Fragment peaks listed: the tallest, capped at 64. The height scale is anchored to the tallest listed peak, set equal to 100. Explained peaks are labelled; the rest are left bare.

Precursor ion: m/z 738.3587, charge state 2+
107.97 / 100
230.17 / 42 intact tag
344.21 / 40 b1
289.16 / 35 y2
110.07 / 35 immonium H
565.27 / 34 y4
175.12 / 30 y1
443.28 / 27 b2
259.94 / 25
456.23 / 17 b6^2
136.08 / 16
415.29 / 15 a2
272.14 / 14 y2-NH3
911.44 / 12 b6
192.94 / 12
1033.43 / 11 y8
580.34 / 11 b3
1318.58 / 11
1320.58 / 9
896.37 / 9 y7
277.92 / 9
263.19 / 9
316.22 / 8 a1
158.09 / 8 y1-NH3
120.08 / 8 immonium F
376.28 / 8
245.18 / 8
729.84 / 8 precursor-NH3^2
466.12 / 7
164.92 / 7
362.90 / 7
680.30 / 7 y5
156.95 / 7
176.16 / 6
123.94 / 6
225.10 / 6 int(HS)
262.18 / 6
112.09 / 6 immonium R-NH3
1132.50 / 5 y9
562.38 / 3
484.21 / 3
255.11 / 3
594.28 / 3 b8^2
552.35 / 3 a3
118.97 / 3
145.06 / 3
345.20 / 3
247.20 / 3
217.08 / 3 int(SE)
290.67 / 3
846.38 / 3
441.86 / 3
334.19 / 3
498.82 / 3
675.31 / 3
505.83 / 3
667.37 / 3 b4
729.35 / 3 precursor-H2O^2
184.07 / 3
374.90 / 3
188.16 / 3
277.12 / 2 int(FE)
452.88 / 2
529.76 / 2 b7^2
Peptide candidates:
- (+229.16)-NVHSEDFENR: 90%
Precursor error: +1.7 ppm | Share of listed intensity explained: 57% | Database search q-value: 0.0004 | Order taken from the database: none

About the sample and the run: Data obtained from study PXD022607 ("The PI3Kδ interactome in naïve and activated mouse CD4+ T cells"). The sample comes from Mus musculus. Affinity purification of biotin-tagged PI3K p110δ from primary mouse CD4+ T cells, compared with control purifications from BirA-only mice, identifies the p110δ interactome. Purifications from unstimulated and TCR-stimulated cells were compared, and the interactome of naïve CD4+ T cells was compared with that of IL-2-expanded T cell blasts. Three independent experiments were TMT10plex-labelled and pooled. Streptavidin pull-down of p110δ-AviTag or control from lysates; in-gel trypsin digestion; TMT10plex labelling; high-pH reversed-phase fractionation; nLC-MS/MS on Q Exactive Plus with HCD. Experimental condition: material: CD4+ T cell blasts; extract: streptavidin affinity purification; mixed: p110δ-AviTag vs control pull-down, unstimulated vs TCR-stimulated. Peptides were produced with trypsin as the protease. Precursors were fragmented using HCD; instrument: Q Exactive Plus.